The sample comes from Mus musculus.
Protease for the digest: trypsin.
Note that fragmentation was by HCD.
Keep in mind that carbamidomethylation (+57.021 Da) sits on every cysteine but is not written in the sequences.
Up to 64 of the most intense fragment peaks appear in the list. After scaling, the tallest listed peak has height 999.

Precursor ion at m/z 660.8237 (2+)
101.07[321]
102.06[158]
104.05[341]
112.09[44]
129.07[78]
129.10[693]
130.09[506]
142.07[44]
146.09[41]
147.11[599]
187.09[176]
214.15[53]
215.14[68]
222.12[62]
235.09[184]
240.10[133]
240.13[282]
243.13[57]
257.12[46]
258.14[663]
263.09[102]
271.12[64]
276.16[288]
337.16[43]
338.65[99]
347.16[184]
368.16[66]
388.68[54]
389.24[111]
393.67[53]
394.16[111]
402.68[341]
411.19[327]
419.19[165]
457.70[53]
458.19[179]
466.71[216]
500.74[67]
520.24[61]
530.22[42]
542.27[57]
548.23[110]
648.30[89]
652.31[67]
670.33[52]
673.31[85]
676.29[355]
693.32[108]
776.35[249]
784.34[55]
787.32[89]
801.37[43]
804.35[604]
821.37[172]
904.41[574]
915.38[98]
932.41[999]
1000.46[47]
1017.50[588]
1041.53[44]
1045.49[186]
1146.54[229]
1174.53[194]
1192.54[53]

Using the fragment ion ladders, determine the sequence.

Given a precursor m/z of 660.8237 and a charge of 2+, the neutral mass equals 1319.633 Da.

With water plus a proton (19.018) as the starting point, the y ladder from the C-terminus reads:
y1 147.11: +128.09 = K
y2 276.16: +129.05 = E
y3 389.24: +113.08 = L/I
The gap from the last y ion to the whole peptide (MH+) is 931.40, which corresponds to a stretch of undetermined residues

b ions in order from the N-terminus, measured from a proton (1.007):
b2 263.09: +262.08 = a gap that could be D + F, or M + M
b3 419.19: +156.10 = R
b4 548.23: +129.04 = E
b5 676.29: +128.06 = Q
b6 804.35: +128.06 = Q
b7 932.41: +128.06 = Q
b8 1045.49: +113.08 = L/I
b9 1174.53: +129.04 = E
From the last b ion to the whole peptide (MH+ - H2O): 128.10 = K

From these steps alone: [262.08 Da]REQQQLEK. L is written for L/I.

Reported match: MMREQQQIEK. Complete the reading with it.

The gap of 262.08 is MM, calculated 262.081.
Its calculated mass is 1319.633 Da, and the precursor gives 1319.633.

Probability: 99%
Peak assignments: 147.11 y1 +K | 276.16 y2 +E | 389.24 y3 +I | 263.09 b2 +MM | 419.19 b3 +R | 548.23 b4 +E | 676.29 b5 +Q | 338.65 b5^2 | 804.35 b6 +Q | 402.68 b6^2 | 932.41 b7 +Q | 466.71 b7^2 | 1045.49 b8 +I | 1174.53 b9 +E | 129.10 y1-18 | 130.09 y1-17 | 258.14 y2-18 | 1041.53 y8-17 | 530.22 b4-18 | 787.32 b6-17 | 393.67 b6-18^2 | 394.16 b6-17^2 | 915.38 b7-17 | 457.70 b7-18^2 | 458.19 b7-17^2 | 235.09 a2 | 520.24 a4 | 648.30 a5 | 776.35 a6 | 904.41 a7 | 1017.50 a8 | 1146.54 a9 | 652.31 precursor-17^2 | 215.14 internal IE-28 | 243.13 internal IE | 257.12 internal QQ | 542.27 internal REQQ | 101.07 immonium Q | 102.06 immonium E | 104.05 immonium M | 112.09 immonium R-17